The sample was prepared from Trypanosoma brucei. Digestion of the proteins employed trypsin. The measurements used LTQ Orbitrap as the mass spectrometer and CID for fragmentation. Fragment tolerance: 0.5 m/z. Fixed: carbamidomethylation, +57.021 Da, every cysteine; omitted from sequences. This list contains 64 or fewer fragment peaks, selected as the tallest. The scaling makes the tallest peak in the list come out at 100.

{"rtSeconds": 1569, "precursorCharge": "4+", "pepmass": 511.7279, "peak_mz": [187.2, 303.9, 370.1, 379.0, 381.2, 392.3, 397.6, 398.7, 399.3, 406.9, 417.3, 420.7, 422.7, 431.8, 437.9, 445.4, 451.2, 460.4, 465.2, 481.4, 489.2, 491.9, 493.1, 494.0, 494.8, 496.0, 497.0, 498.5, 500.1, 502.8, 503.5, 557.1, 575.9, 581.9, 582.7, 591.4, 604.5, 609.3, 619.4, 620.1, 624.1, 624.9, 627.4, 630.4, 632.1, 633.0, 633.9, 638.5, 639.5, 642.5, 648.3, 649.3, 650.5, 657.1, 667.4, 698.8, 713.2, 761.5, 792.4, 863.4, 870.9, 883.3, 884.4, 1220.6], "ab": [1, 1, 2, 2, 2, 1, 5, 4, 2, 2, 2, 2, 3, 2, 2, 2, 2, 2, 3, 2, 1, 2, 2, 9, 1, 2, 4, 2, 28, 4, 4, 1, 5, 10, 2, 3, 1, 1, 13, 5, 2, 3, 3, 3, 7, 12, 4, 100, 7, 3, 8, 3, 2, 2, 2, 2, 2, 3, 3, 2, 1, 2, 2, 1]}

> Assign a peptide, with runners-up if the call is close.
MGICGEHGGDPATIGFCHK
How sure: almost certain
Next best: n/a

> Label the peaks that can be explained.
y18³⁺ at 638.5, y17³⁺ at 619.4, y16³⁺ at 581.9, y5 or b6 at 648.3, y6 at 761.5, y4 at 591.4, b13²⁺ at 642.5, y6²⁺ at 381.2